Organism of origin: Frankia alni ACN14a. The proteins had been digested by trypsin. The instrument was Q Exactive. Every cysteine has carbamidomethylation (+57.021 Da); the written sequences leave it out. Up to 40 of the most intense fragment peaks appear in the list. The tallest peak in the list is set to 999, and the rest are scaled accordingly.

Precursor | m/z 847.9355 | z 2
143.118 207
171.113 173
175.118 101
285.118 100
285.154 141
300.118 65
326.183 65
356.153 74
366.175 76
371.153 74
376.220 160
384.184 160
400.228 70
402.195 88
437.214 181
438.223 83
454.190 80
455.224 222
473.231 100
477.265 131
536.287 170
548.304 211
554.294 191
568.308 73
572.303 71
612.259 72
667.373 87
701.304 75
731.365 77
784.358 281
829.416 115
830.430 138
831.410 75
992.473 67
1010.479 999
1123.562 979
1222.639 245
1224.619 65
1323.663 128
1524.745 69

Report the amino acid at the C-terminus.
Lysine, symbol K.

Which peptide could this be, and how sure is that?
  AVGGSTVLYPSDATSAAK - 99%

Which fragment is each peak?
m/z 376.220: y4
m/z 477.265: y5
m/z 548.304: y6
m/z 1010.479: y10
m/z 1123.562: y11
m/z 1222.639: y12
m/z 1323.663: y13
m/z 1524.745: y16
m/z 171.113: b2
m/z 285.154: b4
m/z 473.231: b6
m/z 572.303: b7
m/z 829.416: y9-H2O
m/z 992.473: y10-H2O
m/z 455.224: b6-H2O
m/z 554.294: b7-H2O
m/z 667.373: b8-H2O
m/z 830.430: b9-H2O
m/z 143.118: a2
m/z 300.118: internal-PSD
m/z 371.153: internal-PSDA

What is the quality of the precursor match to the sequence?
The theoretical m/z is 847.9334, which gives an error of +2.5 ppm.

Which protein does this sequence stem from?
Transketolase (TK) (tktB, Q0RP63), residues 397 to 414.

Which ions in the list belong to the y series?
y4, y5, y6, y10, y11, y12, y13 and y16.

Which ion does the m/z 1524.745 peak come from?
Peak at m/z 1524.745, assigned y16: the last 16 residues (GGSTVLYPSDATSAAK), charge 1+.